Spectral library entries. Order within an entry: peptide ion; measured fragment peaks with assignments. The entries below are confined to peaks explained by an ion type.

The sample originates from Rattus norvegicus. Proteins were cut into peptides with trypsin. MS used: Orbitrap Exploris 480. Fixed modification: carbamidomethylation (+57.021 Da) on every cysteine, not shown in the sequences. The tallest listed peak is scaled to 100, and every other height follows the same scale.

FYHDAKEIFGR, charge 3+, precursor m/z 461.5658
120.081 ... 100 = imm. F;
136.076 ... 48 = imm. Y;
379.209 ... 35 = y3;
253.093 ... 24 = internal HD;
621.335 ... 24 = y5;
492.293 ... 23 = y4;
1072.553 ... 21 = y9;
175.119 ... 20 = y1;
935.494 ... 18 = y8;
283.144 ... 16 = a2;
820.467 ... 15 = y7;
232.140 ... 11 = y2;
301.130 ... 8 = internal YH;
358.189 ... 6 = y9(3+);
416.156 ... 5 = internal YHD;
1235.616 ... 5 = y10;
258.145 ... 5 = internal KE;
563.225 ... 5 = b4;
749.432 ... 5 = y6;
448.197 ... 5 = b3;
324.130 ... 4 = internal HDA
Est. probability: 99%

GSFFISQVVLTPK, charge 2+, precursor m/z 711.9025
120.081 ... 100 = imm. F;
129.102 ... 45 = y1-18;
871.525 ... 24 = y8;
274.119 ... 20 = b3-18;
244.166 ... 17 = y2;
147.113 ... 17 = y1;
984.613 ... 12 = y9;
345.213 ... 10 = y3;
292.129 ... 10 = b3;
411.204 ... 4 = a4;
315.166 ... 4 = internal SQV;
439.196 ... 4 = b4
Est. probability: 99%

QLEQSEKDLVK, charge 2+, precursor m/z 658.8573
650.348 ... 100 = precursor-17(2+);
147.113 ... 98 = y1;
649.851 ... 79 = precursor-18(2+);
214.155 ... 57 = a2;
1075.563 ... 50 = y9;
818.462 ... 38 = y7;
941.422 ... 30 = b8-17;
242.150 ... 26 = b2;
246.181 ... 23 = y2;
946.521 ... 21 = y8;
1054.509 ... 19 = b9-17;
359.265 ... 18 = y3;
371.193 ... 17 = b3;
602.387 ... 13 = y5;
470.722 ... 12 = b8-18(2+);
731.429 ... 11 = y6;
940.436 ... 11 = b8-18;
474.296 ... 11 = y4;
240.098 ... 11 = internal EQ-18;
1053.522 ... 10 = b9-18;
1152.587 ... 9 = b10-18;
594.826 ... 9 = y10(2+);
529.280 ... 9 = y9-18(2+);
258.108 ... 8 = internal EQ;
527.263 ... 8 = b9-18(2+);
1188.646 ... 8 = y10;
538.286 ... 7 = y9(2+);
958.444 ... 7 = b8;
1071.534 ... 7 = b9;
213.160 ... 7 = internal LV;
482.223 ... 7 = b4-17;
697.315 ... 6 = b6-18;
569.255 ... 6 = b5-17;
481.241 ... 6 = b4-18;
464.756 ... 6 = y8-18(2+);
185.165 ... 6 = internal LV-28;
825.410 ... 6 = b7-18
Est. probability: 99%